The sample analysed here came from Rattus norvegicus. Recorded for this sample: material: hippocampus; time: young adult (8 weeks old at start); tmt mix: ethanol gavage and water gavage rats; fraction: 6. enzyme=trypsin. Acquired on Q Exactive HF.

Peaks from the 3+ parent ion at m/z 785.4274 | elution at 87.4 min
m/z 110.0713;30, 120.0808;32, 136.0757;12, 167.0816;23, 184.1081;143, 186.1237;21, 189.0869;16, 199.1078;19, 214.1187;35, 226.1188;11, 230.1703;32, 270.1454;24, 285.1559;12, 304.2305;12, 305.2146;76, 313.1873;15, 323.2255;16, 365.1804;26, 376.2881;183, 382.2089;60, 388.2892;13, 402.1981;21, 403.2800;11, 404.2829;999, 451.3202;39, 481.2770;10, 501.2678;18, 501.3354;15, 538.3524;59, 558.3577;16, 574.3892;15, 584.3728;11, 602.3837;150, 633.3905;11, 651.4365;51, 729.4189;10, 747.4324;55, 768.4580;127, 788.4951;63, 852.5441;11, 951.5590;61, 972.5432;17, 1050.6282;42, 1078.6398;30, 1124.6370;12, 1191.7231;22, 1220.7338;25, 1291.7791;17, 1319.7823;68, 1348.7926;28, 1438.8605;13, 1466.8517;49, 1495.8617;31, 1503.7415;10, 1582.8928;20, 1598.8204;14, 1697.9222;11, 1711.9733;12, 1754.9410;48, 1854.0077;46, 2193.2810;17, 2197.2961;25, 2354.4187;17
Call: TSVNVVGDSFGAGIVYHLSK[+304.2071]
Estimated probability: 0.99
Modifications: a TMTpro tag on K20 | Mass error: +0.1 ppm | Share of listed intensity explained: 25% | Observed mass: 2353.260 Da | Order not shown by the fragments: T1-S2, V3-N4, G13-I14
Fragment ions:
m/z 110.0713;30 imm H, 120.0808;32 imm F, 136.0757;12 imm Y, 167.0816;23 ?, 184.1081;143 ?, 186.1237;21 ?, 189.0869;16 b2, 199.1078;19 ?, 214.1187;35 ?, 226.1188;11 ?, 230.1703;32 ?, 270.1454;24 b3-H2O, 285.1559;12 ?, 304.2305;12 ?, 305.2146;76 tag ion, 313.1873;15 int. VNV, 323.2255;16 ?, 365.1804;26 ?, 376.2881;183 ?, 382.2089;60 ?, 388.2892;13 ?, 402.1981;21 b4, 403.2800;11 ?, 404.2829;999 ?, 451.3202;39 y1, 481.2770;10 ?, 501.2678;18 b5, 501.3354;15 ?, 538.3524;59 y2, 558.3577;16 ?, 574.3892;15 ?, 584.3728;11 ?, 602.3837;150 ?, 633.3905;11 ?, 651.4365;51 y3, 729.4189;10 ?, 747.4324;55 ?, 768.4580;127 ?, 788.4951;63 y4, 852.5441;11 ?, 951.5590;61 y5, 972.5432;17 ?, 1050.6282;42 y6, 1078.6398;30 ?, 1124.6370;12 ?, 1191.7231;22 ?, 1220.7338;25 y8, 1291.7791;17 y9, 1319.7823;68 ?, 1348.7926;28 y10, 1438.8605;13 ?, 1466.8517;49 ?, 1495.8617;31 y11, 1503.7415;10 ?, 1582.8928;20 y12, 1598.8204;14 ?, 1697.9222;11 y13, 1711.9733;12 ?, 1754.9410;48 y14, 1854.0077;46 y15, 2193.2810;17 ?, 2197.2961;25 ?, 2354.4187;17 ?